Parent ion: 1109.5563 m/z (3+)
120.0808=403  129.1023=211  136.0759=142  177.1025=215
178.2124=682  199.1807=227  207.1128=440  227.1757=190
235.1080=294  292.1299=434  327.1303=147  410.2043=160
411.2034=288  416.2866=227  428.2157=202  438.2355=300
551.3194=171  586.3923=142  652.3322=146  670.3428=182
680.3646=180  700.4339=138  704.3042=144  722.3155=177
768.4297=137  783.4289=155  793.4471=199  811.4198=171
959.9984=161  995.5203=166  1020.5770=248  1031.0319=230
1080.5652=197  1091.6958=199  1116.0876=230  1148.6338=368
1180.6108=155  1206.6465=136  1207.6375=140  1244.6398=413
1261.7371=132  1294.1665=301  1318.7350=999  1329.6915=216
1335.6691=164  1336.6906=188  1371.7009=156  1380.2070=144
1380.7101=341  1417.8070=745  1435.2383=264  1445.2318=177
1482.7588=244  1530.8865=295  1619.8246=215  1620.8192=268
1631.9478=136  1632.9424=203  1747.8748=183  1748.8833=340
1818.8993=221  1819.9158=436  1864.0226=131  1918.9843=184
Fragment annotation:
mz,ion
416.29,y4
586.39,y6 +GI
700.43,y7 +N
1207.64,y12
1336.69,y13 +E
1620.82,y15 +HF
1748.88,y17 +GA
1819.92,y18 +A
1918.98,y19 +V
960.00,y19++
995.52,y20++ +A
1031.03,y21++ +A
1080.57,y22++ +V
1116.09,y23++ +A
1244.64,y25++ +EQ
1294.17,y26++ +V
1329.69,y27++ +A
1380.21,y28++ +T
235.11,b2 +SF
292.13,b3 +G
129.10,y1-H2O
1371.70,y28-NH3++
722.32,b7-H2O
207.11,a2
428.22,internal AVEQ
120.08,imm(F)
136.08,imm(Y)
1380.71,y28++ 13C
Candidates, best first: {"SFGFETAVEQAVAAVAGAHFEAN[Deamidated]SAYNGIGLVK": 0.65, "SFGFETAVEQAVAAVAGAHFEANSAYN[Deamidated]GIGLVK": 0.25}
Same sequence; the site is what is uncertain.

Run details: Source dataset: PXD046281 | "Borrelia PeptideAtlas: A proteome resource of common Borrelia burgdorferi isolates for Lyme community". Species of origin: Borreliella burgdorferi.